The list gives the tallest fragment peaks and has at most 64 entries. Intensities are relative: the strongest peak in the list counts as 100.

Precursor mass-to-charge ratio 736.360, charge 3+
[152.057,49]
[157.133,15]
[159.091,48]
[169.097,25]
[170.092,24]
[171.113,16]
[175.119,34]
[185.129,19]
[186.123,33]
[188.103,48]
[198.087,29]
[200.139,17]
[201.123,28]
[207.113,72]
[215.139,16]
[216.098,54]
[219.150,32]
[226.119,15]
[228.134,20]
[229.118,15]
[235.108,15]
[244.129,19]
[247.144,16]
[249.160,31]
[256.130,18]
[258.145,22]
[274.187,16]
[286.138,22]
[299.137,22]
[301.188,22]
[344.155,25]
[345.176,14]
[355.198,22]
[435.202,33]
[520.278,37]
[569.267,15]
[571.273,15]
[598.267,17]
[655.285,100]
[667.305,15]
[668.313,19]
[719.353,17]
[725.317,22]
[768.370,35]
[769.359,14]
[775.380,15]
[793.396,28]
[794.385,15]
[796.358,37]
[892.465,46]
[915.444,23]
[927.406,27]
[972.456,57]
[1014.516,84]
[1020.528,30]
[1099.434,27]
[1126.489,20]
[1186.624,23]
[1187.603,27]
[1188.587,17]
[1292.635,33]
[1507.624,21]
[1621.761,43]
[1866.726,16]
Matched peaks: 435.202 y3, 598.267 y4, 655.285 y5, 768.370 y6, 915.444 y7, 972.456 y8, 216.098 b2, 344.155 b3, 793.396 b7, 892.465 b8, 1020.528 b9, 1292.635 b12, 258.145 y2-17, 198.087 b2-18, 775.380 b7-18, 188.103 a2
Candidate: (cam)-SAQLQHAVQSQGFIGYC(cam)QK
Reliability: 0.70
Observed mass: 2206.058 Da

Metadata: The sample was prepared from Mus musculus. Experimental condition: strain: NOD; material: pancreatic islets. Proteolytic enzyme: trypsin. Acquisition instrument: timsTOF. Processing: isotope clusters collapsed and converted to charge 1; other peaks left as measured.